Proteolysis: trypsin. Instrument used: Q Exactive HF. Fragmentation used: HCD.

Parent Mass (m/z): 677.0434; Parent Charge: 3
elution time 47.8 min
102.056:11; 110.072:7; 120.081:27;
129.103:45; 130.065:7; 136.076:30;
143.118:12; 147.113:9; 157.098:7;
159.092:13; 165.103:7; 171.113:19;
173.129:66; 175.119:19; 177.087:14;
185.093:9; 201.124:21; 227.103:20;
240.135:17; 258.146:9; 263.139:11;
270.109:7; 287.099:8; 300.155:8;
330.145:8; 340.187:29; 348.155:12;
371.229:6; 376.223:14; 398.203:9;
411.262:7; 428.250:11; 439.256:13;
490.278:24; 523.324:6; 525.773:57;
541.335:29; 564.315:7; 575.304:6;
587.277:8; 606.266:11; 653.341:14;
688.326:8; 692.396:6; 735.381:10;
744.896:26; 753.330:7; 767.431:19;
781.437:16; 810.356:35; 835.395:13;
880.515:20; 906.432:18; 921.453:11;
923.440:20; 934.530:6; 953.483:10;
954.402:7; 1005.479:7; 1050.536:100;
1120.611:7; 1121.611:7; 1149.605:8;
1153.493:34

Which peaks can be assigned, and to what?
175.119 y1
490.278 y4
653.341 y5
781.437 y6
953.483 y8
1050.536 y9
525.773 y9++
1149.605 y10
575.304 y10++
744.896 y13++
171.113 b2
300.155 b3
428.250 b4
541.335 b5
767.431 b7
880.515 b8
523.324 b5-H2O
143.118 a2
227.103 PE internal
240.135 EK-H2O internal
258.146 EK internal
270.109 PGD internal
340.187 LPE internal
371.229 EKL internal
398.203 PGDK internal
439.256 PEIV internal
102.056 immonium E
120.081 immonium F
136.076 immonium Y

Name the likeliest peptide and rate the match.
VAEKLPEIVPGDKYPFAR, probability 0.99